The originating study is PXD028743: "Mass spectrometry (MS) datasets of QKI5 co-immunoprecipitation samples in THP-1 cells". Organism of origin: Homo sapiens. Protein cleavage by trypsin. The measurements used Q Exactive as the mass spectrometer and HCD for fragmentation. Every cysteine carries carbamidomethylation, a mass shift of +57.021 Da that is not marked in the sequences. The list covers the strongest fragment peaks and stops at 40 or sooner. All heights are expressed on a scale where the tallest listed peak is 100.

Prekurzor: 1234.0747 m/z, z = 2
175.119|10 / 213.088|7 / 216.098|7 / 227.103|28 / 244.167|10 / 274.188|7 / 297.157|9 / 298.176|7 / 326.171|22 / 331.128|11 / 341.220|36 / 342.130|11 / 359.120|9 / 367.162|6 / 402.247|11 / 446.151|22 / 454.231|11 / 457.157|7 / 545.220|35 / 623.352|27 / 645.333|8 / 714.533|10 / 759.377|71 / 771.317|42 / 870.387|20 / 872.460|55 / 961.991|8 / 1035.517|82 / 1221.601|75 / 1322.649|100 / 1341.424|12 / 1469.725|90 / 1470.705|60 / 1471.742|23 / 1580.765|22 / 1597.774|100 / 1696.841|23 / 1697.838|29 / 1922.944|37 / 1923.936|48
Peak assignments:
175.12 y1+
274.19 y2+
402.25 y3+
645.33 y5+
759.38 y6+
872.46 y7+
1035.52 y8+
1221.60 y9+
1322.65 y10+
1469.73 y11+
1597.77 y12+
1696.84 y13+
1922.94 y15+
545.22 b5+
771.32 b7+
870.39 b8+
1580.77 y12-NH3+
297.16 b3-H2O+
213.09 internal-DP
216.10 internal-SQ
227.10 internal-PE
326.17 internal-PEV
331.13 internal-SQD
342.13 internal-DPE
359.12 internal-QDD
446.15 internal-SQDD
454.23 internal-PEVQ
457.16 internal-DDPE
1697.84 y13+ 13C
1923.94 y15+ 13C
Putative IDs:
1) VSQDDPEVQFTWYINNEQVR (0.99)
Modified residues: none | Elemental formula: C109H159N29O37 | Monoisotopic mass: 2466.1452 Da | Bond coverage: 13 of 19 | Observed mass: 2466.135 Da | Cleavage: one end was not made by the enzyme | Order taken from the database: V1-D5, P6-E7, N16-E17